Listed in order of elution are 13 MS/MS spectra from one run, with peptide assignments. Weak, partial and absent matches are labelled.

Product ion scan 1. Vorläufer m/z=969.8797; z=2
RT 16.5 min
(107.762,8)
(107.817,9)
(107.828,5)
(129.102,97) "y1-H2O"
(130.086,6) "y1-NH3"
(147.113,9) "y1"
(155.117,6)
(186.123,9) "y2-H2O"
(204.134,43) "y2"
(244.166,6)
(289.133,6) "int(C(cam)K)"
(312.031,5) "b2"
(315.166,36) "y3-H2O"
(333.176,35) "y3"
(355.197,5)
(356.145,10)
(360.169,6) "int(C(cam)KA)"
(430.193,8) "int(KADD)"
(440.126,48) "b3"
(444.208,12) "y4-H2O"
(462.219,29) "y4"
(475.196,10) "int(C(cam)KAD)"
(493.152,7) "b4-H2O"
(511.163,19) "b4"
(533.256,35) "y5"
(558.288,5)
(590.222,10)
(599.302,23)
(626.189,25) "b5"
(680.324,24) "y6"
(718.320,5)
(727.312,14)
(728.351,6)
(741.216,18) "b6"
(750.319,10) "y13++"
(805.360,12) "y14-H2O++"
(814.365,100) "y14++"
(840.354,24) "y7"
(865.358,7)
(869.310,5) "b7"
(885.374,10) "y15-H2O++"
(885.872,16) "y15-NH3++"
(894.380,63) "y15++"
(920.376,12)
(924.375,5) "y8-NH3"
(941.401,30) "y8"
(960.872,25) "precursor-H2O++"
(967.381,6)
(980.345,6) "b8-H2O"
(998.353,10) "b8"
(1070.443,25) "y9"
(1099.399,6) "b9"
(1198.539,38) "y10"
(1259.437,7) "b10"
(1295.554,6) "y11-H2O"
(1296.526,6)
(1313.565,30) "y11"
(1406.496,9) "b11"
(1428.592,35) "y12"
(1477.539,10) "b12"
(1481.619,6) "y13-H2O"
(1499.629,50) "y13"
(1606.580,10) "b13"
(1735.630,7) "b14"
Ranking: {"C(triox)C(cam)KADDKETC(cam)FAEEGK": "90%"}
Elemental formula: C75H119N21O33S3; Cleavages seen: 15 of 15; Residues the ladder does not order: none

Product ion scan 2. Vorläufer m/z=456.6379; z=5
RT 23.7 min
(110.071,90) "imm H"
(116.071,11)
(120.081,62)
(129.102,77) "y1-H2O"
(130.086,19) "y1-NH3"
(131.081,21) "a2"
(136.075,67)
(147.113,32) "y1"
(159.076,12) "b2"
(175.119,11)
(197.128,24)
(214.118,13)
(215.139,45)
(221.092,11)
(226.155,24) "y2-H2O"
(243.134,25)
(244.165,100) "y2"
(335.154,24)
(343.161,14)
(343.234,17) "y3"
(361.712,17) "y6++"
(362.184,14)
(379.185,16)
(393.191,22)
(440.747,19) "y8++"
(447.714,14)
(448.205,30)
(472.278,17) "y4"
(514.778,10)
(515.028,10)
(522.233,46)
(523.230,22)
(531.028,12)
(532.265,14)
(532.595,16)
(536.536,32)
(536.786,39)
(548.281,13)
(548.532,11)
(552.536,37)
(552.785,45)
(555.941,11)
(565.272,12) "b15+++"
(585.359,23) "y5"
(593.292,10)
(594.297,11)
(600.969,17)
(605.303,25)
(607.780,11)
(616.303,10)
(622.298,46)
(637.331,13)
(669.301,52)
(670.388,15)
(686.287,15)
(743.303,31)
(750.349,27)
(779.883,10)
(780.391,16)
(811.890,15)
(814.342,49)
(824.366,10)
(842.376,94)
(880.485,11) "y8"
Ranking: {"ASDRLTM(ox)KNDHISAHLEVPK selected as M+1": "85%"}
Elemental formula: C96H160N30O32S; Cleavages seen: 8 of 19; Residues the ladder does not order: A1-S2, D3-I12, S13-A14

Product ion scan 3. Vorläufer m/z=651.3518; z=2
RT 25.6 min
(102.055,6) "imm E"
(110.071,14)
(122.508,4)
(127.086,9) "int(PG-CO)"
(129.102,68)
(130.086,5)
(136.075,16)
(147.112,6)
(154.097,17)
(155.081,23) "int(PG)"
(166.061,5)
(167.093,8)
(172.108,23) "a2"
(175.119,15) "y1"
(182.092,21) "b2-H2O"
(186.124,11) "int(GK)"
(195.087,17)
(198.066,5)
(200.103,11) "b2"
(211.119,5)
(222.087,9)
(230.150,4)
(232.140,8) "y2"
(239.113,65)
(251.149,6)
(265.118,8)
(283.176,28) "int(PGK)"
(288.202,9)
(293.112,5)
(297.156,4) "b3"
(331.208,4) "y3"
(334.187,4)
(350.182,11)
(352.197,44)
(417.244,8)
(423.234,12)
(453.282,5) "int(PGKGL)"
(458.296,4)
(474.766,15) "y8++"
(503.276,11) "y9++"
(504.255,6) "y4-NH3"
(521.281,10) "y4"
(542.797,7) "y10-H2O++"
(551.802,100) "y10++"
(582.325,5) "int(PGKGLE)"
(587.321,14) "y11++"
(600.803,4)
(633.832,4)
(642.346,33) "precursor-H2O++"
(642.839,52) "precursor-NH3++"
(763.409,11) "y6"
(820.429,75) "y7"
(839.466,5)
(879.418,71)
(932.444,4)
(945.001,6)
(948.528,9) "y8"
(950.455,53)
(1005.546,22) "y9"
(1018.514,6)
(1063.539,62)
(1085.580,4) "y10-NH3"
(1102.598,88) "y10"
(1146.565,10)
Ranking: {"QAPGKGLEW(kyn)VGR": "90%"}
Elemental formula: C57H92N18O17; Cleavages seen: 10 of 11; Residues the ladder does not order: L7-E8

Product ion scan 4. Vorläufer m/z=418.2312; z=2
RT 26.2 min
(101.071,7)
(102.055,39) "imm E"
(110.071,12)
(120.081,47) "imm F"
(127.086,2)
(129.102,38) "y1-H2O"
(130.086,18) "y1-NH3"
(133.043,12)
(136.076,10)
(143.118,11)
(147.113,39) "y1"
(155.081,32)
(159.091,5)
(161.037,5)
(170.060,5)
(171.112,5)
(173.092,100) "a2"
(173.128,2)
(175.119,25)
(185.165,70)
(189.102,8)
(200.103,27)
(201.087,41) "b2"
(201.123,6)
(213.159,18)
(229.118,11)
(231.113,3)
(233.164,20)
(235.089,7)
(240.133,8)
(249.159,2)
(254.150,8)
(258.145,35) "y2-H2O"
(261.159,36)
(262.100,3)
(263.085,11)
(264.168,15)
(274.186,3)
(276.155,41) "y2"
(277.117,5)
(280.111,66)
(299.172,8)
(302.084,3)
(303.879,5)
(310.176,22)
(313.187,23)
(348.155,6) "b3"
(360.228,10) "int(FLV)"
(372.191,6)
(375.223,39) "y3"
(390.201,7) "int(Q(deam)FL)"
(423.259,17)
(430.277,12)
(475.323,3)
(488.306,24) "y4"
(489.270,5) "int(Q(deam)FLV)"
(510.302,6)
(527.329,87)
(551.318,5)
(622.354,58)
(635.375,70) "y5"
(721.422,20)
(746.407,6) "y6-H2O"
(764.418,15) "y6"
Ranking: {"AQ(deam)FLVEK": "99%"}
Elemental formula: C39H62N8O12; Cleavages seen: 6 of 6; Residues the ladder does not order: none

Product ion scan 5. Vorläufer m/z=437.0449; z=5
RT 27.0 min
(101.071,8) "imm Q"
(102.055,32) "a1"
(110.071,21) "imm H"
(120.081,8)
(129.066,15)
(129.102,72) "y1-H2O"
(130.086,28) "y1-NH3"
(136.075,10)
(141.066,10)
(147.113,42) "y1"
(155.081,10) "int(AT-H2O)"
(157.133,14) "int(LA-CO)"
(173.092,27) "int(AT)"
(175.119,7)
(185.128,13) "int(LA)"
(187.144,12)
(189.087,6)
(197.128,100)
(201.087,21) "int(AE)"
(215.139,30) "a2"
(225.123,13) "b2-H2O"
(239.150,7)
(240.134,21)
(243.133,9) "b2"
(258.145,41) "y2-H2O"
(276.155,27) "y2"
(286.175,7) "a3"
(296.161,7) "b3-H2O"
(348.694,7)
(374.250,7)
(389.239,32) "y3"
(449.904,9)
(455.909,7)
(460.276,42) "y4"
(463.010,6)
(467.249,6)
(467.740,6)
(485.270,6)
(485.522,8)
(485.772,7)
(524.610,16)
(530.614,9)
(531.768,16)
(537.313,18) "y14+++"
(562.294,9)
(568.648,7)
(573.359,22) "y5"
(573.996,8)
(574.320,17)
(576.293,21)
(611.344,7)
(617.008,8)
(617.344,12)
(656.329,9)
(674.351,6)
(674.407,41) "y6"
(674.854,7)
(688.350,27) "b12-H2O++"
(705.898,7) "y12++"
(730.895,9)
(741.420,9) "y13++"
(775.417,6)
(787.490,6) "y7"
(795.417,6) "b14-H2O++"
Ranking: {"ELAEQKATEKQHITLALEK selected as M+1": "99%"}
Elemental formula: C95H162N26O32; Cleavages seen: 11 of 18; Residues the ladder does not order: E1-L2, A3-Q5, T8-H12

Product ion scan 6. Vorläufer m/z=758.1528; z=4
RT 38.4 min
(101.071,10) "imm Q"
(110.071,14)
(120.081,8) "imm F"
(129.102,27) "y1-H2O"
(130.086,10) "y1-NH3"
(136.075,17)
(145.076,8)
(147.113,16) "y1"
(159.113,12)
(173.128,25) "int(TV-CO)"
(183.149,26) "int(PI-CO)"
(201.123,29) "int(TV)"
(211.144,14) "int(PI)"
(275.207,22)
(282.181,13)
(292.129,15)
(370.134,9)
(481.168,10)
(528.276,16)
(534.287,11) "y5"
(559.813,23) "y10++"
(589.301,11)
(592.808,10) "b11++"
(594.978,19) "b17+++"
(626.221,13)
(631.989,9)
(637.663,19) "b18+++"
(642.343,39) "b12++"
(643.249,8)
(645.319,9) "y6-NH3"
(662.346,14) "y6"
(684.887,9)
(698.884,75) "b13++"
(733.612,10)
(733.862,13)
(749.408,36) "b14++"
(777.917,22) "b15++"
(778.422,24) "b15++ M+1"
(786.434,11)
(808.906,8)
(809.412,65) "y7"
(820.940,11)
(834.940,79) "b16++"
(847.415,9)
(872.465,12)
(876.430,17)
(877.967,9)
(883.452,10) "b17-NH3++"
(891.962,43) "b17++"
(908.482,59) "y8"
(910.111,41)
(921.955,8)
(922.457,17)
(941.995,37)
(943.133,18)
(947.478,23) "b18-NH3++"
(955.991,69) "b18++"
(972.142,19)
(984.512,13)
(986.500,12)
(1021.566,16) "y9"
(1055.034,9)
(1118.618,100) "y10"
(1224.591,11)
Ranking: {"STVGGRRNENLVITGNNQPIVFQQGTTK selected as M+1": "99%"}
Elemental formula: C128H214N42O43; Cleavages seen: 14 of 27; Residues the ladder does not order: S1-L11, Q24-T27

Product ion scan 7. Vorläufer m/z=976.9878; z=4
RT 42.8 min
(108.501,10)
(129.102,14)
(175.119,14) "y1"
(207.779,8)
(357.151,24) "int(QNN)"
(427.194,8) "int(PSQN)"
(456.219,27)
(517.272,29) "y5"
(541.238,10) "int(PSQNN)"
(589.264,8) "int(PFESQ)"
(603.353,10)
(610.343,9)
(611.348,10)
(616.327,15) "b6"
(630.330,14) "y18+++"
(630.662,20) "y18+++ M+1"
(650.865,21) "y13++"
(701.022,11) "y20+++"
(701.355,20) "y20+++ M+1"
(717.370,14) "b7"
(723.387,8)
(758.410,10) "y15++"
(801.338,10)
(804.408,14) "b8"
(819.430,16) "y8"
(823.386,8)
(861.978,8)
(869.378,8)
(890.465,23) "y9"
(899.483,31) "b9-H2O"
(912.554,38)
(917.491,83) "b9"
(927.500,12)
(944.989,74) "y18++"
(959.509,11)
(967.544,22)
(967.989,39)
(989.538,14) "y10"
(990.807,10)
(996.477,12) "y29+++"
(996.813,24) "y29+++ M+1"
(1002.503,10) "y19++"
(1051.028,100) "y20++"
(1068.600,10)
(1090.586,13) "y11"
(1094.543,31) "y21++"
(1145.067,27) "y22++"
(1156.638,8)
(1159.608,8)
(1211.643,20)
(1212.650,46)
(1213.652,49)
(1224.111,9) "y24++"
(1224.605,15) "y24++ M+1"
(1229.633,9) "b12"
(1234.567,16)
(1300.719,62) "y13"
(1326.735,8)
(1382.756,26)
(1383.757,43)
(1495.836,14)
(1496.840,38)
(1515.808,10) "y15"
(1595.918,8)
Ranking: {"KTAESVTSLPSQNNGTTSPDPFESQPLTVASSKPSSAR selected as M+1": "90%", "KTAESVTSLPSQNN(deam)GTTSPDPFESQPLTVASSKPSSAR": "5%"}
Elemental formula: C164H267N47O63; Cleavages seen: 19 of 37; Residues the ladder does not order: K1-V6, P10-Q12, G15-T16, P21-E23, S24-Q25, P26-L27, S31-K33, P34-A37

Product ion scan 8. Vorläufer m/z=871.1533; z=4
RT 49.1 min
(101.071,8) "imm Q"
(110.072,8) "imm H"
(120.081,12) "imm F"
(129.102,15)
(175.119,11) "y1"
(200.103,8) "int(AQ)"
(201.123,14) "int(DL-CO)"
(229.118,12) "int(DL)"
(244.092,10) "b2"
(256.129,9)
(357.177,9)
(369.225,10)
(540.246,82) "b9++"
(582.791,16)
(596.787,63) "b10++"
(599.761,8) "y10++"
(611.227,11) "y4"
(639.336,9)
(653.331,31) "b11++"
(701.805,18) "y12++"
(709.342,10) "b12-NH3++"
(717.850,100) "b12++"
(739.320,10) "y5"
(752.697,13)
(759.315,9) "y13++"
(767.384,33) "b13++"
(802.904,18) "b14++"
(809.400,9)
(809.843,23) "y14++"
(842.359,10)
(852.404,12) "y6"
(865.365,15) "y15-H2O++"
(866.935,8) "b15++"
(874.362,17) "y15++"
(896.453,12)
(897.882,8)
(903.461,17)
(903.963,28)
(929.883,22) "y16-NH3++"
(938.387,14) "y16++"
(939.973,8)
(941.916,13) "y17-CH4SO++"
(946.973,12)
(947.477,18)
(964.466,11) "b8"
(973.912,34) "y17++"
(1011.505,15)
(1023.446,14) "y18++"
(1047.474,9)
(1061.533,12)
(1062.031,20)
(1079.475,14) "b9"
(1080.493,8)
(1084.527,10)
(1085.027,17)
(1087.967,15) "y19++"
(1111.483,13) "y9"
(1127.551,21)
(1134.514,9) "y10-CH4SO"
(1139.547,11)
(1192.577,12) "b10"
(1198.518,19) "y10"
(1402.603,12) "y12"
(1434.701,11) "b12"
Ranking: {"NENVDRHVDLLEVAQETDGFSGSDLKEM(ox)C(cam)R selected as M+2": "99%"}
Elemental formula: C142H227N43O55S2; Cleavages seen: 18 of 29; Residues the ladder does not order: N1-E2, N3-V8, G19-F20, G22-D24, E27-C29

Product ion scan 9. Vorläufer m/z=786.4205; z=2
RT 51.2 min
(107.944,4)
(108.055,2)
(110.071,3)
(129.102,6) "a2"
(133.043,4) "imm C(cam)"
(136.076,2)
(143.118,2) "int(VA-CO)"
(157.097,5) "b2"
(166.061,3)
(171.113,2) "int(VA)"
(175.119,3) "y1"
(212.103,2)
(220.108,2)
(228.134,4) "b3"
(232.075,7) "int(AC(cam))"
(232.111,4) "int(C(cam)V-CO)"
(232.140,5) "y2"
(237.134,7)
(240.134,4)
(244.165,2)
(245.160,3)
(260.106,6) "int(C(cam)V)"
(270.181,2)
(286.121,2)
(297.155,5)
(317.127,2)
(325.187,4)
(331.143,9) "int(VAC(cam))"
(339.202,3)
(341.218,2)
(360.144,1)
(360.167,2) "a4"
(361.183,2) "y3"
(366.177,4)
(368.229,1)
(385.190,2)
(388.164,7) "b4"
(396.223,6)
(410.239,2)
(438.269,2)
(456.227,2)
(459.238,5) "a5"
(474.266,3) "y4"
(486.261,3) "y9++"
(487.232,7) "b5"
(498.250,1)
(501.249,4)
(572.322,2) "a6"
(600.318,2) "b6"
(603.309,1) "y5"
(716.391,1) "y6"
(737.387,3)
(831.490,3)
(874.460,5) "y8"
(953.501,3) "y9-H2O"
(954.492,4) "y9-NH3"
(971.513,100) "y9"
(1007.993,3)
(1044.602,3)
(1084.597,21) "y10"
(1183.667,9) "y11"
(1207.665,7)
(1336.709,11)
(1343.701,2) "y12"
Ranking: {"GVAC(cam)VIPGTLEIEGR selected as M+1": "99%"}
Elemental formula: C67H115N19O22S; Cleavages seen: 12 of 14; Residues the ladder does not order: G1-V2, G8-T9

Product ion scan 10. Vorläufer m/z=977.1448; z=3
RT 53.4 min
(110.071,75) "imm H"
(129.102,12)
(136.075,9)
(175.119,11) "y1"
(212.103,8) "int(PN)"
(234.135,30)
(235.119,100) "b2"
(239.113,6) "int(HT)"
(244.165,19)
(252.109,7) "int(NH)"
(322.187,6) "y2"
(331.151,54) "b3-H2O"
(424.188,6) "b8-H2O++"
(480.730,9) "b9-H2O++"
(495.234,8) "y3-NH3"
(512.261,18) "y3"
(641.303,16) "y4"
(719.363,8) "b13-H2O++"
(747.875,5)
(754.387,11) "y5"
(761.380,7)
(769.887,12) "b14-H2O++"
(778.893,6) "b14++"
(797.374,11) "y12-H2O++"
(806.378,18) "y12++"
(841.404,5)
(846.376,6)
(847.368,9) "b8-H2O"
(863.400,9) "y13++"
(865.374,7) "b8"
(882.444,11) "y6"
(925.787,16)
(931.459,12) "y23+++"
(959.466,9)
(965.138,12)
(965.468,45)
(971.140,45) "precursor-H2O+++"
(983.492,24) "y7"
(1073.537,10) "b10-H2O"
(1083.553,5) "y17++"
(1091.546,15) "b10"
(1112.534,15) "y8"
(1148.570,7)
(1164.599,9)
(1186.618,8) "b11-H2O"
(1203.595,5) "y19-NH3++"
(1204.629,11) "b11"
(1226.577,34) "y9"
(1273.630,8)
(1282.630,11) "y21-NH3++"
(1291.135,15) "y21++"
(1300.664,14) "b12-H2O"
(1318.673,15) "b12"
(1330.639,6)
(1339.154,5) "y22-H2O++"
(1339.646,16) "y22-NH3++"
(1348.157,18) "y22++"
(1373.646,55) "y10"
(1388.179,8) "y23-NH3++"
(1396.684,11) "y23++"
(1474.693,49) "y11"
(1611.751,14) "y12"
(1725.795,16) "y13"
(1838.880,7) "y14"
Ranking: {"HPNGTQETILLNHTFNETQIEW(kyn)FR": "90%"}
Elemental formula: C130H193N37O41; Cleavages seen: 19 of 23; Residues the ladder does not order: G4-E7

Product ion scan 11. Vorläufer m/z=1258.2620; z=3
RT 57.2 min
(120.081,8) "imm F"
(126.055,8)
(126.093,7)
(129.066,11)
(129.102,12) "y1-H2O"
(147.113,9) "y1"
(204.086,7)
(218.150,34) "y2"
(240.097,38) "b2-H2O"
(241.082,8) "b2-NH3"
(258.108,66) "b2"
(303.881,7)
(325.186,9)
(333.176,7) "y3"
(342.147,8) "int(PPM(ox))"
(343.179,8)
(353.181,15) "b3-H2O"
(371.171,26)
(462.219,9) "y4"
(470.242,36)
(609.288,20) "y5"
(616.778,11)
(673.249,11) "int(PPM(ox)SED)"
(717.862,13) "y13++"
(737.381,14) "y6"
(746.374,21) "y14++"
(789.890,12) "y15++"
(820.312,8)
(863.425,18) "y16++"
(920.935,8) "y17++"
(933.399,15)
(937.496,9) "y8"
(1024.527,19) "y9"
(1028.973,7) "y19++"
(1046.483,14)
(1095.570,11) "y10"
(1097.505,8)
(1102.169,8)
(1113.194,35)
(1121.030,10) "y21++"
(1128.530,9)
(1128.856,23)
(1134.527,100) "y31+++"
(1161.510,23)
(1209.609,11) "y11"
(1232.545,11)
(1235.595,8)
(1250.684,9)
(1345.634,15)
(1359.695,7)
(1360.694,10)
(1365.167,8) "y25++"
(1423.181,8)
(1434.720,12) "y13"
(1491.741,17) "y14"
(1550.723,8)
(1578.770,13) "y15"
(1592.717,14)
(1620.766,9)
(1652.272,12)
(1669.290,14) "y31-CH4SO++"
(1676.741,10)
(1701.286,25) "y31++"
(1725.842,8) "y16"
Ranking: {"EQLPPM(ox)SEDFLLDALSEDFSGPQNASSLKFEDAK selected as M+1": "90%"}
Elemental formula: C165H251N39O60S; Cleavages seen: 20 of 33; Residues the ladder does not order: E1-Q2, P4-D9, F10-D13, A14-L15, S16-E17, P22-Q23, S27-L28

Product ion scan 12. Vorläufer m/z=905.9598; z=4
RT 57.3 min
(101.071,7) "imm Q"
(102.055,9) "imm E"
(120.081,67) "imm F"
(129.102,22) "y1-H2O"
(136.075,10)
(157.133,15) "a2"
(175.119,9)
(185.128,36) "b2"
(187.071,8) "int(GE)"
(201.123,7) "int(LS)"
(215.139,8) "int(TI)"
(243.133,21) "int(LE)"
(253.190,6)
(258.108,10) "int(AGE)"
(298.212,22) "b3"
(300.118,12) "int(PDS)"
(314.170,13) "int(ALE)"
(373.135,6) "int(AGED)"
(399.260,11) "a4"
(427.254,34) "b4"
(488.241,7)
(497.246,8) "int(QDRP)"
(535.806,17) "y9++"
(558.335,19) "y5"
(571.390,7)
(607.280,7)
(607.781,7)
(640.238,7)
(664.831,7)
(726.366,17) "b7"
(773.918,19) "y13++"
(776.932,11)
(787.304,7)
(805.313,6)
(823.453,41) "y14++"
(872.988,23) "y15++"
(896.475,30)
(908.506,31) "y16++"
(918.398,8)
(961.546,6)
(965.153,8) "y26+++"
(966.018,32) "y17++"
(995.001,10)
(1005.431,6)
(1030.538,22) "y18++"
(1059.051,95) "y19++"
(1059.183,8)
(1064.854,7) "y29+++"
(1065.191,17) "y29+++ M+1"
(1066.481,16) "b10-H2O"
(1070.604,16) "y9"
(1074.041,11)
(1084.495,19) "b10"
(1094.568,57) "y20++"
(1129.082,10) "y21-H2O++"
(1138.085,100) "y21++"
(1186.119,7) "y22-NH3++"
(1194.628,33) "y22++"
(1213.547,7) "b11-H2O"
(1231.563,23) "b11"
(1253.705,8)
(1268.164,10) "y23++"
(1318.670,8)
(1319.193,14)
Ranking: {"LALEPDSPC(cam)TFLSAGEDAVVFTIDLRQDRPASK selected as M+2": "99%"}
Elemental formula: C158H252N42O53S; Cleavages seen: 17 of 32; Residues the ladder does not order: L1-A2, P5-S7, P8-T10, F21-D24, L25-D28, R29-K33

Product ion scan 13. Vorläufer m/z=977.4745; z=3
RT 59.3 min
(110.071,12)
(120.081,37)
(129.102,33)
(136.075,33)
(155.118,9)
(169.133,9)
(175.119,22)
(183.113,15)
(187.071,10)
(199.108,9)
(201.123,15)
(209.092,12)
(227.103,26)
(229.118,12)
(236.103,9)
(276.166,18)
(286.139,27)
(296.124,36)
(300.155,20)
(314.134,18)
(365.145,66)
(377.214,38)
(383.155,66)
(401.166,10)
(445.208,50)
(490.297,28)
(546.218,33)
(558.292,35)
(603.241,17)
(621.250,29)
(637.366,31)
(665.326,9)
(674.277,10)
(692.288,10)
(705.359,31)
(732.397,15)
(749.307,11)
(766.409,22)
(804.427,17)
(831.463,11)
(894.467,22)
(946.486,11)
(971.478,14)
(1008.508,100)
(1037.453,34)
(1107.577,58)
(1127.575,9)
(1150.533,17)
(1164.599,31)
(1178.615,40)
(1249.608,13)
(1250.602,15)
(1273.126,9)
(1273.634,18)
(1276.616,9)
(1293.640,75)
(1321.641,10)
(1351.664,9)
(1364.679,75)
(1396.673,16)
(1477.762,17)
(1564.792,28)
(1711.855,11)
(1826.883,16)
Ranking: unassigned

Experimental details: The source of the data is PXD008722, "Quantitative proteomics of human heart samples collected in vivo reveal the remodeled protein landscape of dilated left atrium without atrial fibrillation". The biological source of the sample is Homo sapiens. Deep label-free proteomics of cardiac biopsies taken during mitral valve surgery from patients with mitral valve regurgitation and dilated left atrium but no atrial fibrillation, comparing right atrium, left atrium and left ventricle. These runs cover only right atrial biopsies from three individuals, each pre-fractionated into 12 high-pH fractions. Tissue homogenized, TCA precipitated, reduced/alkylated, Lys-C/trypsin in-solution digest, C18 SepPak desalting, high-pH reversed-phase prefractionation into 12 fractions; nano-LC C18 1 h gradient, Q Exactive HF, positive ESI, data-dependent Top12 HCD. Conditions of this sample: material: right atrium biopsy; clinical group: mitral valve regurgitation; fraction: 4. Protein cleavage by trypsin. The method of fragmentation was HCD.